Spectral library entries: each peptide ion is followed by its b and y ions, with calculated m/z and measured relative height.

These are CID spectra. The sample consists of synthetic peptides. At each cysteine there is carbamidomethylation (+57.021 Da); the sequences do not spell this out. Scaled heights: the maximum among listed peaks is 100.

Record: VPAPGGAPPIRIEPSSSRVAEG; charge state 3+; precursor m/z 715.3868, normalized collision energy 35
197.128 ... 1 [b(2)]
266.148 ... 1 [y(5)(2+)]
268.166 ... 3 [b(3)]
276.119 ... 1 [y(3)]
353.180 ... 1 [y(7)(2+)]
365.218 ... 1 [b(4)]
375.187 ... 1 [y(4)]
422.240 ... 1 [b(5)]
445.222 ... 3 [y(9)(2+)]
479.261 ... 1 [b(6)]
507.298 ... 1 [b(11)(2+)]
531.289 ... 1 [y(5)]
550.298 ... 2 [b(7)]
563.840 ... 1 [b(12)(2+)]
566.286 ... 1 [y(11)(2+)]
628.362 ... 5 [b(13)(2+)]
644.336 ... 2 [y(12)(2+)]
647.351 ... 5 [b(8)]
700.878 ... 2 [y(13)(2+)]
705.353 ... 3 [y(7)]
720.404 ... 1 [b(15)(2+)]
744.404 ... 1 [b(9)]
749.405 ... 1 [y(14)(2+)]
763.920 ... 1 [b(16)(2+)]
792.385 ... 1 [y(8)]
797.931 ... 45 [y(15)(2+)]
807.436 ... 2 [b(17)(2+)]
833.450 ... 4 [y(16)(2+)]
857.488 ... 1 [b(10)]
861.960 ... 10 [y(17)(2+)]
885.487 ... 48 [b(18)(2+)]
889.437 ... 8 [y(9)]
890.471 ... 21 [y(18)(2+)]
935.021 ... 66 [b(19)(2+)]
938.997 ... 100 [y(19)(2+)]
970.539 ... 1 [b(20)(2+)]
974.516 ... 41 [y(20)(2+)]
1013.589 ... 1 [b(11)]
1018.480 ... 1 [y(10)]
1023.042 ... 3 [y(21)(2+)]
1126.673 ... 1 [b(12)]
1131.564 ... 1 [y(11)]
1255.716 ... 1 [b(13)]

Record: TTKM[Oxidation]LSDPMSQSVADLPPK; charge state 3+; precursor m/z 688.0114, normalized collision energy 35
203.103 ... 1 [b(2)]
244.166 ... 6 [y(2)]
285.168 ... 2 [y(5)(2+)]
296.162 ... 3 [b(5)(2+)]
331.198 ... 1 [b(3)]
341.218 ... 48 [y(3)]
370.221 ... 2 [y(7)(2+)]
397.192 ... 2 [b(7)(2+)]
454.302 ... 8 [y(4)]
477.766 ... 3 [y(9)(2+)]
478.233 ... 4 [b(4)]
511.238 ... 11 [b(9)(2+)]
521.282 ... 2 [y(10)(2+)]
554.754 ... 5 [b(10)(2+)]
569.329 ... 12 [y(5)]
591.317 ... 7 [b(5)]
618.784 ... 9 [b(11)(2+)]
635.329 ... 23 [y(12)(2+)]
640.366 ... 33 [y(6)]
662.300 ... 14 [b(12)(2+)]
678.349 ... 37 [b(6)]
692.842 ... 1 [y(13)(2+)]
711.834 ... 20 [b(13)(2+)]
736.359 ... 5 [y(14)(2+)]
739.435 ... 15 [y(7)]
792.901 ... 4 [y(15)(2+)]
793.376 ... 14 [b(7)]
804.866 ... 12 [b(15)(2+)]
826.467 ... 14 [y(8)]
861.408 ... 100 [b(16)(2+)]
866.418 ... 5 [y(16)(2+)]
890.429 ... 8 [b(8)]
909.934 ... 22 [b(17)(2+)]
930.466 ... 11 [y(17)(2+)]
954.525 ... 8 [y(9)]
1021.469 ... 4 [b(9)]
1041.557 ... 7 [y(10)]
1108.501 ... 3 [b(10)]
1493.697 ... 1 [b(14)]

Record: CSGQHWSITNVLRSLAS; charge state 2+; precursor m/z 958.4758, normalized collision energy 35
290.171 ... 1 [y(3)]
305.091 ... 1 [b(3)]
377.203 ... 2 [y(4)]
430.253 ... 3 [y(8)(2+)]
433.150 ... 4 [b(4)]
478.706 ... 1 [b(8)(2+)]
529.230 ... 2 [b(9)(2+)]
533.304 ... 9 [y(5)]
537.319 ... 2 [y(10)(2+)]
570.209 ... 8 [b(5)]
586.251 ... 3 [b(10)(2+)]
646.388 ... 10 [y(6)]
692.327 ... 4 [b(12)(2+)]
742.404 ... 12 [y(13)(2+)]
745.457 ... 9 [y(7)]
756.288 ... 22 [b(6)]
770.378 ... 22 [b(13)(2+)]
806.434 ... 8 [y(14)(2+)]
813.894 ... 12 [b(14)(2+)]
834.944 ... 13 [y(15)(2+)]
843.320 ... 15 [b(7)]
859.500 ... 34 [y(8)]
870.436 ... 43 [b(15)(2+)]
878.460 ... 12 [y(16)(2+)]
905.954 ... 100 [b(16)(2+)]
960.547 ... 1 [y(9)]
1057.452 ... 6 [b(9)]
1073.631 ... 9 [y(10)]
1160.663 ... 35 [y(11)]
1171.495 ... 4 [b(10)]
1270.563 ... 7 [b(11)]
1346.743 ... 21 [y(12)]
1383.647 ... 7 [b(12)]
1483.802 ... 7 [y(13)]
1539.749 ... 2 [b(13)]
1611.860 ... 1 [y(14)]
1626.781 ... 1 [b(14)]
1668.882 ... 1 [y(15)]

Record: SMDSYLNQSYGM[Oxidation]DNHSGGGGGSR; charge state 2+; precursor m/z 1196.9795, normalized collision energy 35
421.139 ... 2 [b(4)]
433.215 ... 2 [y(5)]
490.237 ... 8 [y(6)]
547.258 ... 20 [y(7)]
574.231 ... 1 [y(12)(2+)]
584.202 ... 2 [b(5)]
634.290 ... 45 [y(8)]
684.273 ... 1 [y(14)(2+)]
697.286 ... 8 [b(6)]
727.789 ... 1 [y(15)(2+)]
771.349 ... 28 [y(9)]
811.329 ... 6 [b(7)]
848.840 ... 14 [y(17)(2+)]
880.338 ... 2 [b(15)(2+)]
885.392 ... 91 [y(10)]
905.382 ... 26 [y(18)(2+)]
923.854 ... 5 [b(16)(2+)]
939.388 ... 15 [b(8)]
952.365 ... 6 [b(17)(2+)]
980.875 ... 8 [b(18)(2+)]
986.914 ... 9 [y(19)(2+)]
1000.419 ... 27 [y(11)]
1009.386 ... 9 [b(19)(2+)]
1026.420 ... 13 [b(9)]
1030.430 ... 100 [y(20)(2+)]
1066.408 ... 2 [b(21)(2+)]
1087.943 ... 16 [y(21)(2+)]
1109.924 ... 2 [b(22)(2+)]
1147.454 ... 34 [y(12)]
1153.464 ... 9 [y(22)(2+)]
1189.483 ... 2 [b(10)]
1204.476 ... 12 [y(13)]
1246.505 ... 6 [b(11)]
1367.539 ... 25 [y(14)]
1393.540 ... 1 [b(12)]
1454.571 ... 56 [y(15)]
1508.567 ... 18 [b(13)]
1582.630 ... 14 [y(16)]
1622.610 ... 3 [b(14)]
1696.673 ... 23 [y(17)]
1759.669 ... 16 [b(15)]
1809.757 ... 6 [y(18)]
1846.701 ... 10 [b(16)]
1903.722 ... 3 [b(17)]
1960.744 ... 4 [b(18)]

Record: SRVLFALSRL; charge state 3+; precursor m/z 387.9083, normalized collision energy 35
132.102 ... 5 [y(1)]
144.605 ... 1 [y(2)(2+)]
172.108 ... 1 [b(3)(2+)]
188.121 ... 1 [y(3)(2+)]
228.650 ... 3 [b(4)(2+)]
244.663 ... 61 [y(4)(2+)]
280.182 ... 38 [y(5)(2+)]
288.203 ... 39 [y(2)]
302.184 ... 30 [b(5)(2+)]
337.703 ... 100 [b(6)(2+)]
343.209 ... 3 [b(3)]
353.716 ... 15 [y(6)(2+)]
375.235 ... 95 [y(3)]
394.245 ... 44 [b(7)(2+)]
410.258 ... 6 [y(7)(2+)]
437.761 ... 13 [b(8)(2+)]
456.293 ... 18 [b(4)]
488.319 ... 73 [y(4)]
515.811 ... 29 [b(9)(2+)]
559.356 ... 32 [y(5)]
603.361 ... 32 [b(5)]
674.398 ... 33 [b(6)]
706.425 ... 3 [y(6)]
787.482 ... 1 [b(7)]
819.509 ... 1 [y(7)]

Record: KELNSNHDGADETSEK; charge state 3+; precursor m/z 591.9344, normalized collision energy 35
182.097 ... 1 [y(3)(2+)]
186.118 ... 2 [b(3)(2+)]
243.140 ... 2 [b(4)(2+)]
258.145 ... 3 [b(2)]
276.155 ... 3 [y(2)]
297.142 ... 2 [y(5)(2+)]
354.656 ... 2 [y(6)(2+)]
363.187 ... 5 [y(3)]
371.229 ... 3 [b(3)]
390.175 ... 7 [y(7)(2+)]
412.206 ... 13 [b(7)(2+)]
464.235 ... 16 [y(4)]
469.720 ... 47 [b(8)(2+)]
476.199 ... 9 [y(9)(2+)]
485.272 ... 8 [b(4)]
498.231 ... 14 [b(9)(2+)]
533.749 ... 22 [b(10)(2+)]
544.728 ... 36 [y(10)(2+)]
601.750 ... 3 [y(11)(2+)]
645.266 ... 13 [y(12)(2+)]
655.784 ... 13 [b(12)(2+)]
686.347 ... 11 [b(6)]
702.287 ... 15 [y(13)(2+)]
706.308 ... 4 [b(13)(2+)]
708.305 ... 19 [y(6)]
749.824 ... 21 [b(14)(2+)]
758.829 ... 83 [y(14)(2+)]
779.342 ... 11 [y(7)]
814.345 ... 71 [b(15)(2+)]
823.350 ... 100 [y(15)(2+)]
823.406 ... 100 [b(7)]
836.363 ... 55 [y(8)]
938.433 ... 1 [b(8)]
951.390 ... 34 [y(9)]
1066.491 ... 1 [b(10)]
1088.449 ... 2 [y(10)]
1181.518 ... 1 [b(11)]
1202.492 ... 1 [y(11)]
1289.524 ... 1 [y(12)]
1310.561 ... 1 [b(12)]
1403.567 ... 1 [y(13)]

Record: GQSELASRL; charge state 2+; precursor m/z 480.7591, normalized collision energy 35
186.087 ... 14 [b(2)]
223.640 ... 1 [y(4)(2+)]
273.119 ... 3 [b(3)]
288.203 ... 7 [y(2)]
344.703 ... 1 [y(6)(2+)]
375.235 ... 18 [y(3)]
388.219 ... 4 [y(7)(2+)]
402.162 ... 10 [b(4)]
415.212 ... 100 [b(8)(2+)]
446.272 ... 27 [y(4)]
452.248 ... 12 [y(8)(2+)]
515.246 ... 11 [b(5)]
559.356 ... 17 [y(5)]
586.283 ... 10 [b(6)]
673.315 ... 3 [b(7)]
688.399 ... 11 [y(6)]
775.431 ... 38 [y(7)]
829.416 ... 17 [b(8)]
903.489 ... 1 [y(8)]

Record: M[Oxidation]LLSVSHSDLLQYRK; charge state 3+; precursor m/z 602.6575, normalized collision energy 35
261.127 ... 11 [b(2)]
297.672 ... 1 [y(4)(2+)]
303.214 ... 1 [y(2)]
354.214 ... 1 [y(5)(2+)]
374.211 ... 13 [b(3)]
392.705 ... 2 [b(7)(2+)]
410.756 ... 6 [y(6)(2+)]
436.221 ... 1 [b(8)(2+)]
461.243 ... 2 [b(4)]
466.277 ... 4 [y(3)]
468.269 ... 1 [y(7)(2+)]
493.734 ... 2 [b(9)(2+)]
511.785 ... 3 [y(8)(2+)]
550.276 ... 3 [b(10)(2+)]
560.311 ... 3 [b(5)]
580.315 ... 8 [y(9)(2+)]
594.336 ... 35 [y(4)]
623.831 ... 13 [y(10)(2+)]
647.343 ... 1 [b(6)]
673.365 ... 13 [y(11)(2+)]
707.420 ... 4 [y(5)]
716.881 ... 83 [y(12)(2+)]
752.379 ... 1 [b(13)(2+)]
773.423 ... 100 [y(13)(2+)]
784.402 ... 1 [b(7)]
820.504 ... 2 [y(6)]
829.965 ... 12 [y(14)(2+)]
830.430 ... 12 [b(14)(2+)]
871.434 ... 1 [b(8)]
935.531 ... 1 [y(7)]
986.461 ... 2 [b(9)]
1022.563 ... 1 [y(8)]
1099.545 ... 1 [b(10)]
1212.629 ... 1 [b(11)]

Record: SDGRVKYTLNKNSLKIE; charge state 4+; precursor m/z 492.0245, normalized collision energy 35
148.060 ... 6 [y(1)]
195.123 ... 1 [y(3)(2+)]
203.066 ... 4 [b(2)]
215.122 ... 2 [b(6)(3+)]
258.132 ... 1 [b(5)(2+)]
260.088 ... 1 [b(3)]
261.145 ... 5 [y(2)]
269.477 ... 1 [b(7)(3+)]
277.836 ... 1 [y(7)(3+)]
295.181 ... 2 [y(5)(2+)]
303.159 ... 4 [b(8)(3+)]
322.180 ... 3 [b(6)(2+)]
352.203 ... 6 [y(6)(2+)]
353.545 ... 2 [y(9)(3+)]
378.868 ... 2 [b(10)(3+)]
387.228 ... 2 [y(10)(3+)]
389.239 ... 8 [y(3)]
403.711 ... 12 [b(7)(2+)]
416.189 ... 16 [b(4)]
416.250 ... 16 [y(7)(2+)]
421.567 ... 5 [b(11)(3+)]
441.582 ... 100 [y(11)(3+)]
454.235 ... 35 [b(8)(2+)]
459.581 ... 30 [b(12)(3+)]
473.272 ... 21 [y(8)(2+)]
484.280 ... 4 [y(12)(3+)]
488.592 ... 1 [b(13)(3+)]
502.324 ... 9 [y(4)]
510.777 ... 6 [b(9)(2+)]
515.257 ... 6 [b(5)]
517.303 ... 5 [y(13)(3+)]
526.286 ... 4 [b(14)(3+)]
529.814 ... 11 [y(9)(2+)]
567.799 ... 11 [b(10)(2+)]
568.985 ... 13 [b(15)(3+)]
580.338 ... 29 [y(10)(2+)]
588.344 ... 47 [y(15)(3+)]
589.356 ... 25 [y(5)]
626.686 ... 11 [y(16)(3+)]
631.846 ... 35 [b(11)(2+)]
643.352 ... 16 [b(6)]
661.869 ... 14 [y(11)(2+)]
703.398 ... 11 [y(6)]
732.384 ... 1 [b(13)(2+)]
775.451 ... 1 [y(13)(2+)]
788.926 ... 3 [b(14)(2+)]
806.416 ... 1 [b(7)]
831.493 ... 1 [y(7)]
853.502 ... 2 [y(14)(2+)]
907.463 ... 1 [b(8)]
909.515 ... 1 [b(16)(2+)]
939.526 ... 1 [y(16)(2+)]
945.536 ... 1 [y(8)]
1020.547 ... 1 [b(9)]
1058.620 ... 1 [y(9)]
1134.590 ... 1 [b(10)]